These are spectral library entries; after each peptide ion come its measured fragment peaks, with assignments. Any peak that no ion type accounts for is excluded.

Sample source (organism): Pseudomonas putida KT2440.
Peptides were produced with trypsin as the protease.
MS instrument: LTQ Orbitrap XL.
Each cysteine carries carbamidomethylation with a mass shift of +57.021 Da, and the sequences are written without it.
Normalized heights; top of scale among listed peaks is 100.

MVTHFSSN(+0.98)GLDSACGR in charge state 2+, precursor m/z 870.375
(239.113, 14) "internal TH"
(469.221, 32) "b4"
(550.241, 38) "y5"
(588.299, 12) "a5"
(616.286, 15) "b5"
(704.798, 54) "y13(2+)"
(755.323, 43) "y14(2+)"
(835.370, 64) "y8"
(861.371, 12) "prec-H2O(2+)"
(950.395, 15) "y9"
(1037.428, 13) "y10"
(1124.464, 100) "y11"
(1271.527, 72) "y12"
Match confidence: near certain, 99%

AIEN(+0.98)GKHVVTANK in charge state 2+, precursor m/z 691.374
(129.102, 67) "y1-H2O"
(157.133, 100) "a2"
(185.128, 100) "b2"
(261.156, 50) "y2"
(433.241, 48) "y4"
(477.273, 24) "y9(2+)"
(534.791, 49) "y10(2+)"
(590.309, 13) "y11-H2O(2+)"
(599.314, 94) "y11(2+)"
(682.359, 12) "prec-H2O(2+)"
(682.867, 32) "prec-NH3(2+)"
(768.431, 7) "y7"
(949.519, 6) "b9"
(1068.584, 34) "y10"
(1197.617, 23) "y11"
Match confidence: near certain, 98%